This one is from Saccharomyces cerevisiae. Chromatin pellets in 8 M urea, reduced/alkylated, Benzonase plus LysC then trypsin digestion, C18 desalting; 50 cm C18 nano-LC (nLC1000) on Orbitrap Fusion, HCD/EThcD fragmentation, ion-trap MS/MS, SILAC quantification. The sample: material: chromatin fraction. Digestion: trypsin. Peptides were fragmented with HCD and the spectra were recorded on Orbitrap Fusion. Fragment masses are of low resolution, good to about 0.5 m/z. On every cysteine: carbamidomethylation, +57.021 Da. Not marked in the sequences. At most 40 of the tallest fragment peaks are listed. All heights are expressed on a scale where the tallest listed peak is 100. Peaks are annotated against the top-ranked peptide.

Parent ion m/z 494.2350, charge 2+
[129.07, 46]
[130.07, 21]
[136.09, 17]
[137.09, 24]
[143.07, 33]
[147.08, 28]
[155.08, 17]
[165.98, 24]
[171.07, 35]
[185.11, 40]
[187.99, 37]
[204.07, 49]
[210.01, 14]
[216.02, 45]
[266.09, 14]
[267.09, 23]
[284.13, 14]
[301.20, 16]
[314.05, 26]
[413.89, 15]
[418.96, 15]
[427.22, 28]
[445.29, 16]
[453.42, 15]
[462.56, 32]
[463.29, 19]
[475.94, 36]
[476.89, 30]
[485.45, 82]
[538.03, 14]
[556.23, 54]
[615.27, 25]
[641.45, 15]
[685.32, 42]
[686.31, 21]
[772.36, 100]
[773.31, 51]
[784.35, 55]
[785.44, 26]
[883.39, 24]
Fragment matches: 185.11 y1, 314.05 y2, 427.22 y3, 556.23 y4, 685.32 y5, 772.36 y6, 216.02 b2, 187.99 a2, 485.45 precursor-H2O(2+), 686.31 y5 isotope, 773.31 y6 isotope
Likeliest peptide: NTSEELER[+10.0083] - 99%
Modified residues: a heavy SILAC label on R8; Calculated monoisotopic mass: 986.4544 Da; Bond coverage: 6 of 7; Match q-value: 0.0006; From protein: Ergosterol biosynthesis protein 29 (ERG29, P40207); Taxon: Saccharomyces cerevisiae; Precursor neutral mass: 986.455 Da; Residues whose order the peaks leave open: N1-T2